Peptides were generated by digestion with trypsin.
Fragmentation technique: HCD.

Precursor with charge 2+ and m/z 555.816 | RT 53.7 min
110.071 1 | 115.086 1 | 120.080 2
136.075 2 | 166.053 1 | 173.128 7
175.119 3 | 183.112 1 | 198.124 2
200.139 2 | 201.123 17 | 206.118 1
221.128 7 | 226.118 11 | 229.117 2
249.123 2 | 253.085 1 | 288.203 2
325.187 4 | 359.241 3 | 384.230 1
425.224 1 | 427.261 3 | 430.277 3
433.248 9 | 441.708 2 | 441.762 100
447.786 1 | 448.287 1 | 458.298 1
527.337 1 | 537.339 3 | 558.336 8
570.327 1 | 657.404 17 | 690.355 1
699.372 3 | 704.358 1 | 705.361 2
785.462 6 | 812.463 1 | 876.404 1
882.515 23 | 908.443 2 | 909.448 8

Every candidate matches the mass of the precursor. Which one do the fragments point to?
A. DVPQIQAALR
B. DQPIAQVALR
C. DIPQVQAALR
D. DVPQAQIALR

C fits best. Matched fragment ions of the b and y series: 5 for A, 4 for B, 10 for C and 3 for D.

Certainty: near certain, 99%
Fragment assignments: 441.76 [y8²⁺] | 882.52 [y8] | 657.40 [y6] | 201.12 [a2] | 226.12 [int(PQ)] | 433.25 [y8-NH3²⁺] | 558.34 [y5] | 785.46 [y7] | 325.19 [int(PQV)] | 175.12 [y1] | 430.28 [y4] | 359.24 [y3] | 229.12 [b2] | 198.12 [int(PQ-CO)] | 288.20 [y2]